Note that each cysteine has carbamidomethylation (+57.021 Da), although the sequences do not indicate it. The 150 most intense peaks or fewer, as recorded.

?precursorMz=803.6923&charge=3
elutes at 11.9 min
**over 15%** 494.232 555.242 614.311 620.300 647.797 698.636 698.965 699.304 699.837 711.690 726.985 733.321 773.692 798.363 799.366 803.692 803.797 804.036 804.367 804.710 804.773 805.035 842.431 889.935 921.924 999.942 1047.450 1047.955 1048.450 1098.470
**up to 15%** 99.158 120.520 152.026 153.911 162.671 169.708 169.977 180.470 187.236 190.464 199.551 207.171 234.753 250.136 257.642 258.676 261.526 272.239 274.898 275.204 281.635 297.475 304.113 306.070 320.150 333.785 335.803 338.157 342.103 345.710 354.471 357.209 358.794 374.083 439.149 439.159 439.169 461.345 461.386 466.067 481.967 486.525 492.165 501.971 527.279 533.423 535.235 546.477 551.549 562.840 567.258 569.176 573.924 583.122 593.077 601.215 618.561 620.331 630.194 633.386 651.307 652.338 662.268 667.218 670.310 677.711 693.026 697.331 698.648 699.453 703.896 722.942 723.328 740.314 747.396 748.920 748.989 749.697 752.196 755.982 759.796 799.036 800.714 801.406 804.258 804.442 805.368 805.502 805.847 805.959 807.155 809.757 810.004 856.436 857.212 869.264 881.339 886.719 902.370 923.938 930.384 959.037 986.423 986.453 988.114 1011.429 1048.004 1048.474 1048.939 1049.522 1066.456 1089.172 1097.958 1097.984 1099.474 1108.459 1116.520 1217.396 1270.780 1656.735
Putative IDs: unidentified
Observed mass: 2408.055 Da

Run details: The sample was taken from Homo sapiens. Proteomic and phosphoproteomic profiling of esophagogastric junction adenocarcinoma tumors and paired normal adjacent tissues from patients. The design supports tumor versus normal adjacent tissue comparisons and comparison of proteomic subtypes among tumors. Recorded for this sample: material: esophagogastric junction tissue. Enzyme: trypsin. Instrument for these spectra: autoflex.